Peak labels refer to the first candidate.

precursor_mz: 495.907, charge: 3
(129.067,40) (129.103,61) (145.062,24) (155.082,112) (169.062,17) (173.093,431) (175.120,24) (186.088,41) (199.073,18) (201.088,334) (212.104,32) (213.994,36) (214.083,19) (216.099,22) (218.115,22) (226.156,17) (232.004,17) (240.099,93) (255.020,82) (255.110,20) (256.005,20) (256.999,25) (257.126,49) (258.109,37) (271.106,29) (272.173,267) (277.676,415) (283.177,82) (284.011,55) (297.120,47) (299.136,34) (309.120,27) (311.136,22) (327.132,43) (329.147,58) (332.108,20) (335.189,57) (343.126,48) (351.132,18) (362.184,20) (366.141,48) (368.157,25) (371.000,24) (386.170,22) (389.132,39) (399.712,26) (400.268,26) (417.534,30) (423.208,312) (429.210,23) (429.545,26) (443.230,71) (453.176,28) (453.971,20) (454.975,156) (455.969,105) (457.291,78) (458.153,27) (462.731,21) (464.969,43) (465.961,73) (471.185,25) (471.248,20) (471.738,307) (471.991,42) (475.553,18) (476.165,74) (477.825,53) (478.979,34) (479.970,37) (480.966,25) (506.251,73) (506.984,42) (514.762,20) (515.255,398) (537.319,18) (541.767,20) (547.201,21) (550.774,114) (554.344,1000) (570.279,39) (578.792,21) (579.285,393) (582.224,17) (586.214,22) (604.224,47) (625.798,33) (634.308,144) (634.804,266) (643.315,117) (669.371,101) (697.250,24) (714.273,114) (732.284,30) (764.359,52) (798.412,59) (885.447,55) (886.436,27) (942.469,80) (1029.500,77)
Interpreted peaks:
m/z 129.067: internal GA
m/z 145.062: internal SG
m/z 155.082: internal PG
m/z 173.093: a2
m/z 175.120: y1
m/z 186.088: internal QG
m/z 201.088: b2
m/z 216.099: internal GAS
m/z 226.156: internal KP
m/z 240.099: internal EQ-H2O
m/z 257.126: internal QGA
m/z 258.109: internal EQ
m/z 272.173: y2
m/z 277.676: y5++
m/z 283.177: internal PGK
m/z 311.136: b3-H2O
m/z 329.147: b3
m/z 332.108: internal SQ(deam)D
m/z 335.189: y6++
m/z 368.157: b4-H2O
m/z 386.170: b4
m/z 389.132: internal GSQ(deam)D
m/z 399.712: y7++
m/z 400.268: y3
m/z 429.210: y13+++
m/z 429.545: y13+++ M+1
m/z 443.230: y8++
m/z 457.291: y4
m/z 462.731: y9-H2O++
m/z 471.738: y9++
m/z 506.251: y10-H2O++
m/z 515.255: y10++
m/z 537.319: y5-NH3
m/z 541.767: y11-H2O++
m/z 550.774: y11++
m/z 554.344: y5
m/z 570.279: y12-H2O++
m/z 579.285: y12++
m/z 634.308: y13-H2O++
m/z 634.804: y13-NH3++
m/z 643.315: y13++
m/z 669.371: y6
m/z 798.412: y7
m/z 885.447: y8
m/z 942.469: y9
m/z 1029.500: y10
Putative peptide: AEQGASGSQ(deam)DPGKPR, probability 99%
Elemental formula: C59H96N20O25
Monoisotopic mass: 1484.6855 Da
Intensity explained: 71%
Bonds covered: 13 of 14
Source protein: Myosin light chain kinase 2, skeletal/cardiac muscle (MYLK2, Q9H1R3)
Residues: 113-127
Species: Homo sapiens
Measured neutral mass: 1484.699 Da

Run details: Species of origin: Homo sapiens. Digested with trypsin. Tandem mass spectra were obtained by HCD.